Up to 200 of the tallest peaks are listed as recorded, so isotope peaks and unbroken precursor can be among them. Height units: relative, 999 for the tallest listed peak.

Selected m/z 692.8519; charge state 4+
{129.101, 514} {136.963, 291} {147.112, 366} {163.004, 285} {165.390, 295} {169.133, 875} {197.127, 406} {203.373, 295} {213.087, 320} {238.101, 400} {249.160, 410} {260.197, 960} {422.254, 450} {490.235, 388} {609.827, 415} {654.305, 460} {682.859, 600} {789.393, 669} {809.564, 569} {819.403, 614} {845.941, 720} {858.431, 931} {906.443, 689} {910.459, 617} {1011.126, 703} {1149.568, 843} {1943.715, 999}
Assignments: {"147.112": "y1+ +K", "260.197": "y2+ +I", "906.443": "y8+", "1149.568": "y10+ +DK", "789.393": "y14++", "845.941": "y15++ +I", "910.459": "y16++ +E", "197.127": "b2+ +VP", "129.101": "y1-H2O+", "169.133": "a2+"}
Interpretation: VPVQDSHSVEIDVTLDKETTAEDIK
Confidence in the match: probable
Theoretical neutral mass: 2767.3763 Da

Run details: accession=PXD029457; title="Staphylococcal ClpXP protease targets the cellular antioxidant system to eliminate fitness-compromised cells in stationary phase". Derived from Staphylococcus aureus. Protease: trypsin. Mass spectrometer: Orbitrap Fusion Lumos.